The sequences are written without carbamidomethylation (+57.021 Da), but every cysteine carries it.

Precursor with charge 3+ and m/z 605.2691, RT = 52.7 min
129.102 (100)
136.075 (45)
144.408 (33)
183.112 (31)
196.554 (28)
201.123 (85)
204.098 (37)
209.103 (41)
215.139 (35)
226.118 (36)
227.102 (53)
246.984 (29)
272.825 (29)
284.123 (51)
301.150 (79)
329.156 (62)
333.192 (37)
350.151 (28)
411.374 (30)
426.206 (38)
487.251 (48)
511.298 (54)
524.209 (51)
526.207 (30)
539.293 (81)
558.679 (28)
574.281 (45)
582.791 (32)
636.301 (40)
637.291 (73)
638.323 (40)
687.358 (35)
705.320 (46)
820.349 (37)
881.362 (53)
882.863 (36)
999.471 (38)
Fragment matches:
* 487.251 = y4
* 574.281 = y5 +S
* 705.320 = y6 +M
* 820.349 = y7 +D
* 209.103 = b2 +AH
* 524.209 = b5 +EGE
* 637.291 = b6 +I
* 881.362 = b8 +ED
* 129.102 = y1-H2O
Best match: AHEGEIEDLDMSPENK (0.99)
Modified residues: none
Intensity explained: 30%
Protein: Prolactin regulatory element binding (PREB, A0A671TTE9)

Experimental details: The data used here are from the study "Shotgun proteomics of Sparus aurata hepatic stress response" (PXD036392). The sample analysed here came from Sparus aurata. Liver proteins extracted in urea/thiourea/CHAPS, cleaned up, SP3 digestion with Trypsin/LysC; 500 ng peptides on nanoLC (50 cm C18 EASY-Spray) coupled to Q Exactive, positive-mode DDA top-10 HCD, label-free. Recorded for this sample: material: liver; trial: overcrowding; time: 54 days. The proteins had been digested by trypsin. Acquisition was done on Q Exactive.